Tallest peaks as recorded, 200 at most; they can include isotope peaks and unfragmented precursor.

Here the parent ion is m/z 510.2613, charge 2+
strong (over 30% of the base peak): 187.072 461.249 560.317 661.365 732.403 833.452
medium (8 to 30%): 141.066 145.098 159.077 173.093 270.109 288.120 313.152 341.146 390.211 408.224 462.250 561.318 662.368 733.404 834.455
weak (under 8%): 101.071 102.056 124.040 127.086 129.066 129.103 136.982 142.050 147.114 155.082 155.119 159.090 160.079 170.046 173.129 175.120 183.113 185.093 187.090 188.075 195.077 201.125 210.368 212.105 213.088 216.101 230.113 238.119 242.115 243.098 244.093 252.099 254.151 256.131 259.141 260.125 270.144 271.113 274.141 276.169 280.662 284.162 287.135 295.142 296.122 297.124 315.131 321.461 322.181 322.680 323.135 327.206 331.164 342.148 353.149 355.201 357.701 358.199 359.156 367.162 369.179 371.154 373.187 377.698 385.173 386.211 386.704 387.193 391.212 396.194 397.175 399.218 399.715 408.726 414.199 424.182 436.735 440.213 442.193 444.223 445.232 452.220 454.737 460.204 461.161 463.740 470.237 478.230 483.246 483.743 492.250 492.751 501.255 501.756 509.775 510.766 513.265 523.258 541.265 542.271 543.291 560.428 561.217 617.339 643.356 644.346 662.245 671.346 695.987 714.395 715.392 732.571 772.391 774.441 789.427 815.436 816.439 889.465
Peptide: GETATVANTR, 99%
Modified residues: none
Calculated mass: 1018.5043 Da
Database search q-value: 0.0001
Measured neutral mass: 1018.508 Da
Order not shown by the fragments: G1-E2
Peaks accounted for: {"661.365": "y(6)", "461.249": "y(4)", "560.317": "y(5)", "732.403": "y(7)", "187.072": "b(2)", "833.452": "y(8)", "662.368": "y(6) iso1", "159.077": "a(2)", "270.109": "b(3)-H2O", "408.224": "y(8)-H2O²⁺", "288.120": "b(3)", "341.146": "b(4)-H2O", "733.404": "y(7) iso1", "390.211": "y(3)", "173.093": "internal-TA", "145.098": "internal-TA-CO", "561.318": "y(5) iso1", "462.250": "y(4) iso1", "834.455": "y(8) iso1", "815.436": "y(8)-H2O", "408.726": "y(8)-H2O²⁺ iso1", "714.395": "y(7)-H2O", "442.193": "b(5)-H2O", "501.255": "precursor-H2O²⁺", "175.120": "y(1)", "357.701": "y(7)-H2O²⁺", "256.131": "internal-TAT-H2O", "274.141": "internal-TAT", "444.223": "y(4)-NH3", "816.439": "y(8)-H2O iso1", "541.265": "b(6)-H2O", "201.125": "internal-TV", "643.356": "y(6)-H2O", "276.169": "y(2)", "359.156": "b(4)", "460.204": "b(5)", "173.129": "internal-TV-CO", "501.756": "precursor-H2O²⁺ iso1", "322.181": "y(6)-H2O²⁺", "102.056": "E immonium", "155.082": "internal-TA-H2O", "259.141": "y(2)-NH3", "715.392": "y(7)-H2O iso1", "373.187": "y(3)-NH3", "271.113": "b(3)-H2O iso1", "183.113": "internal-TV-H2O", "188.075": "b(2) iso1", "358.199": "y(7)-H2O²⁺ iso1", "331.164": "a(4)", "287.135": "internal-ANT", "543.291": "y(5)-NH3", "391.212": "y(3) iso1", "322.680": "y(6)-H2O²⁺ iso1", "342.148": "b(4)-H2O iso1", "216.101": "internal-NT", "280.662": "y(5)²⁺", "260.125": "a(3)", "542.271": "b(6)-H2O iso1", "160.079": "a(2) iso1"}

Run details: Source organism: Desulfofundulus sp. TPOSR. Recorded for this sample: strain: TPOSR (DSM 110707); genome: GCF_011393055.1; material: cells; treatment: lactate (20 mM) as electron donor; time: mid-exponential phase. Enzyme: trypsin. Spectra were acquired by HCD fragmentation; the instrument was Orbitrap Exploris 480.